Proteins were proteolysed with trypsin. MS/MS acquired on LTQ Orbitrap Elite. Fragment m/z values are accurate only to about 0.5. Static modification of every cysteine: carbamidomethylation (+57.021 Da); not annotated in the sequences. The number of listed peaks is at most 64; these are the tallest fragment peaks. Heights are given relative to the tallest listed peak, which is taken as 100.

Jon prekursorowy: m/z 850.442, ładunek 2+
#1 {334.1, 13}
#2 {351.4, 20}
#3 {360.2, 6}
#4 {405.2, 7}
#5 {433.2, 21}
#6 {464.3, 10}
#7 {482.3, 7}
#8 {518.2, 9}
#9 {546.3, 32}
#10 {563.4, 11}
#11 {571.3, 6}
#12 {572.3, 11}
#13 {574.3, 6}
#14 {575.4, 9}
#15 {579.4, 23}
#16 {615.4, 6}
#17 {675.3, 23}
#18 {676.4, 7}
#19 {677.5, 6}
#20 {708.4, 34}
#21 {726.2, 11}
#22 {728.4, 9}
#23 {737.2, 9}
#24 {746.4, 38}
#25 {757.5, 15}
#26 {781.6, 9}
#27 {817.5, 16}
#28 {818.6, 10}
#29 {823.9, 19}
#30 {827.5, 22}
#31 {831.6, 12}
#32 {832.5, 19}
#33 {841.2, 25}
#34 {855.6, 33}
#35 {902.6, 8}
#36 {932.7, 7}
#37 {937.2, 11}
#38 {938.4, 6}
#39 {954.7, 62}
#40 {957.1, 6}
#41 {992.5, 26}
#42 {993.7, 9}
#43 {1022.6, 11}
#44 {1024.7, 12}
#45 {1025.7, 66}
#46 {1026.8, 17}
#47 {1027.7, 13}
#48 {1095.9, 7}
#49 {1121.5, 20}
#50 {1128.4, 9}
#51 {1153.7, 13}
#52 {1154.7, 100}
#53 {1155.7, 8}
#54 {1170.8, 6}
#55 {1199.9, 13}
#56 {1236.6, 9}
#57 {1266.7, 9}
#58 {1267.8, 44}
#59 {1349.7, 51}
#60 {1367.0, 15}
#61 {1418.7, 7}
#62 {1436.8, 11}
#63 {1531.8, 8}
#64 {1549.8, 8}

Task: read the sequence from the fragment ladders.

The precursor ion at m/z 850.442 carries charge 2+, so its neutral mass is 1698.869 Da.

y ladder as read from the C-terminus, with water plus a proton (19.018) as the base:
y ion 351.4: +332.4 = a stretch of undetermined residues
y ion 464.3: +112.9 = L/I
y ion 579.4: +115.1 = D
y ion 708.4: +129.0 = E
y ion 855.6: +147.2 = F
y ion 954.7: +99.1 = V
y ion 1025.7: +71.0 = A
y ion 1154.7: +129.0 = E
y ion 1267.8: +113.1 = L/I
y ion 1367.0: +99.2 = V
Subtract the last y ion from the whole peptide (MH+): 332.9 = tentatively F + W, or M(+15.99) + W, order unknown

From a start of one proton (1.007), the b ions read from the N-terminal end:
b ion 334.1: +333.1 = tentatively F + W, or M(+15.99) + W, order unknown
b ion 433.2: +99.1 = V
b ion 546.3: +113.1 = L/I
b ion 675.3: +129.0 = E
b ion 746.4: +71.1 = A
b ion 992.5: +246.1 = tentatively D + M, or F + V, or M(+15.99) + V, order unknown
b ion 1121.5: +129.0 = E
b ion 1236.6: +115.1 = D
b ion 1349.7: +113.1 = L/I
b ion 1436.8: +87.1 = S
b ion 1549.8: +113.0 = L/I
From: last b ion; to: whole peptide (MH+ - H2O); difference: 132.1 = a stretch of undetermined residues

Reading, N- to C-terminus: <333.1>VLEAVFEDLSL<132.1> (unresolved stretches are given as masses). Read L as L or I.

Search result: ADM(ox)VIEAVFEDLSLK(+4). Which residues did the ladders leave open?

333.1: ADM(ox), 333.099 by calculation
132.1: K(+4), 132.120 by calculation
Total: 1698.869 Da calculated, 1698.869 Da from the precursor.

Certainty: 0.99
What each peak is: 334.1 (b3) | 351.4 (y3) | 405.2 (a4) | 433.2 (b4) | 464.3 (y4) | 518.2 (a5) | 546.3 (b5) | 579.4 (y5) | 675.3 (b6) | 676.4 (b6 M+1) | 708.4 (y6) | 728.4 (b7-H2O) | 746.4 (b7) | 757.5 (y13^2) | 817.5 (a8) | 827.5 (b8-H2O) | 855.6 (y7) | 954.7 (y8) | 992.5 (b9) | 1025.7 (y9) | 1026.8 (y9 M+1) | 1121.5 (b10) | 1154.7 (y10) | 1155.7 (y10 M+1) | 1236.6 (b11) | 1267.8 (y11) | 1349.7 (b12) | 1367.0 (y12) | 1418.7 (b13-H2O) | 1436.8 (b13) | 1531.8 (b14-H2O) | 1549.8 (b14)